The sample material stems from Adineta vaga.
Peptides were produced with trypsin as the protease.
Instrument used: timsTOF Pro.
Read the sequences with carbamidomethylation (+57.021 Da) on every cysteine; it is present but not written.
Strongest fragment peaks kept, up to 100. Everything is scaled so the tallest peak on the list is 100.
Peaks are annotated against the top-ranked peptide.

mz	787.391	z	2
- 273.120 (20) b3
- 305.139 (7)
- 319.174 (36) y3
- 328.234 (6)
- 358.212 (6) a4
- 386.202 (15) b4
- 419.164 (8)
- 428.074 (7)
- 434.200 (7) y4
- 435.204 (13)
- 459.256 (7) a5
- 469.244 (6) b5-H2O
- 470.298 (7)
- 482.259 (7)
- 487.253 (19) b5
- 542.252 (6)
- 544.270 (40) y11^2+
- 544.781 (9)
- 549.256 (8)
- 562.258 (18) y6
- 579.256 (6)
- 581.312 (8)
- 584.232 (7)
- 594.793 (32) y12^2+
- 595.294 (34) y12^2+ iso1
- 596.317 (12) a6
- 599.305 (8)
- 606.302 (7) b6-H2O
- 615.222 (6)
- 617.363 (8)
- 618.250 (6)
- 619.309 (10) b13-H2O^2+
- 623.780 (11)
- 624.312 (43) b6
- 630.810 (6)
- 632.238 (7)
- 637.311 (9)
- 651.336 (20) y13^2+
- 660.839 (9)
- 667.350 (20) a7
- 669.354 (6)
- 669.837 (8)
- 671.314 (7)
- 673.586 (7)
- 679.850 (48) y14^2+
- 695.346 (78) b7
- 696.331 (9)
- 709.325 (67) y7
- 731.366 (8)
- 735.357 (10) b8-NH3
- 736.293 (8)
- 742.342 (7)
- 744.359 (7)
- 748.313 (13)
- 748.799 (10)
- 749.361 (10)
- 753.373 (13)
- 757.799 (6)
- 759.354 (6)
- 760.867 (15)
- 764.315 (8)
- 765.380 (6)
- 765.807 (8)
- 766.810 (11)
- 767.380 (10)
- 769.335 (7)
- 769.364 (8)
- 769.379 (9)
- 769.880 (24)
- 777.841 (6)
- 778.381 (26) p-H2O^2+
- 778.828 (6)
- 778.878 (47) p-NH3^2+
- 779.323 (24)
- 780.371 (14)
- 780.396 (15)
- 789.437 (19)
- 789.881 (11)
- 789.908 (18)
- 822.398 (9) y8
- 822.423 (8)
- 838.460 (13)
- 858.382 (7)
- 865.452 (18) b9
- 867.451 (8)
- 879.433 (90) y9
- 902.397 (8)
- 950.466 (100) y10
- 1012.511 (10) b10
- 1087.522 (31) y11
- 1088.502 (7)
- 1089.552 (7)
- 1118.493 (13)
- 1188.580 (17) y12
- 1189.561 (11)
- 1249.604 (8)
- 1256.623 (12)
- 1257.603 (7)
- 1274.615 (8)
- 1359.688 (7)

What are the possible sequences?
1. SQGITHAGIFGADGSR [99%]

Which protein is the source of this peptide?
Profilin (EDS130_LOCUS15383, A0A814HKE8, Adineta ricciae), residues 119 to 134; the same sequence is also encoded elsewhere (other genes: 1).

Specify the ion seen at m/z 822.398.
The ion at m/z 822.398 is y8, corresponding to the last 8 residues (IFGADGSR), charge 1+.